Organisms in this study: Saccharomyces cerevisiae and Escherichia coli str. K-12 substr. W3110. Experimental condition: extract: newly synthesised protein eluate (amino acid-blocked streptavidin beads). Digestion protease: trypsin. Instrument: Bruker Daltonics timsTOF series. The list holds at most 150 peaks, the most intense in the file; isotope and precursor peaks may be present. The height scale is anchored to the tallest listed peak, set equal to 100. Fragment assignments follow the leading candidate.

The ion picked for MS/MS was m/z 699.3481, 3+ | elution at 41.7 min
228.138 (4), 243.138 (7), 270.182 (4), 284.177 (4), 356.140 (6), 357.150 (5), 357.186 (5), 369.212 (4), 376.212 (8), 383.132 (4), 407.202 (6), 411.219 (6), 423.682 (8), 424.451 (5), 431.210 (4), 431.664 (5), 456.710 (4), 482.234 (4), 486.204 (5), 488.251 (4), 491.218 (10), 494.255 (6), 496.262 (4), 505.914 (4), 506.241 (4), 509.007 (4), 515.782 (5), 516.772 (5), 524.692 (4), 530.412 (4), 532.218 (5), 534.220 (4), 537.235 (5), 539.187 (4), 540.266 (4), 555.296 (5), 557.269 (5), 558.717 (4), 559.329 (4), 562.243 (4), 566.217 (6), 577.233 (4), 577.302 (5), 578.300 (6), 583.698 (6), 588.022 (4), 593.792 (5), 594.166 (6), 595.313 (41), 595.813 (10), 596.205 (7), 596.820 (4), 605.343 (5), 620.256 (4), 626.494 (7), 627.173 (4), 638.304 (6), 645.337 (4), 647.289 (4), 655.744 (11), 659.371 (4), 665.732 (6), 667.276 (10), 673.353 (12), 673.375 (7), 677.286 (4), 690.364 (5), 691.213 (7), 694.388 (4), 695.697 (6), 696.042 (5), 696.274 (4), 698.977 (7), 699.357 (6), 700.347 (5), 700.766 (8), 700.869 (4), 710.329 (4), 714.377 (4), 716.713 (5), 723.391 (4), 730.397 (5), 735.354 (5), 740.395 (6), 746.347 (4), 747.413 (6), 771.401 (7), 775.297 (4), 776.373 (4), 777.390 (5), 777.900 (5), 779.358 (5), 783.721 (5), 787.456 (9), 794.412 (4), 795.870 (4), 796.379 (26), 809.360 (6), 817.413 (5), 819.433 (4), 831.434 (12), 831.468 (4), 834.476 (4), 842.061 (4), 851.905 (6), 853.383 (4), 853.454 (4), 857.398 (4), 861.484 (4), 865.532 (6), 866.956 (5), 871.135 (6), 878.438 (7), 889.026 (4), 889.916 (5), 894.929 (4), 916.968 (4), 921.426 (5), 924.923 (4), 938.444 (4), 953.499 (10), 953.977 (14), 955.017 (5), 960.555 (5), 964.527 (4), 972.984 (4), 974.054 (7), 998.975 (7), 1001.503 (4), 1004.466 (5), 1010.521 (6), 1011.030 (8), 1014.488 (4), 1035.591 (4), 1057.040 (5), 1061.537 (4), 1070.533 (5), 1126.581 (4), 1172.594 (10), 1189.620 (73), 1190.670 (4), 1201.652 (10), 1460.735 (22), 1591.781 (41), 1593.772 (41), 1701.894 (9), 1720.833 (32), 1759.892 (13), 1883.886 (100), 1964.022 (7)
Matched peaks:
- 494.255: y(4)
- 834.476: y(7) +LAR
- 1189.620: y(10) +PEE
- 595.313: y(10)^2+
- 673.353: y(12)^2+ +GV
- 1460.735: y(13) +D
- 1591.781: y(14) +M
- 796.379: y(14)^2+
- 1720.833: y(15) +E
- 1883.886: y(16) +Y
- 998.975: y(17)^2+ +L
- 1004.466: b(9)
- 1172.594: y(10)-NH3
- 851.905: y(15)-H2O^2+
- 857.398: b(15)-H2O^2+
- 357.186: int. ARE
- 537.235: int. LYEM
- 540.266: int. PEELA
- 595.813: y(10)^2+ isotope
Match: VLYEMDGVPEELAREAFK - secure, 99%
Modifications: none
Monoisotopic mass: 2095.0296 Da
Precursor mass error: -3.4 ppm
Bonds covered: 10 of 17
From protein: Large ribosomal subunit protein uL16 (rplP, P0ADY9)
Protein's organism: Escherichia coli
Neutral mass: 2095.022 Da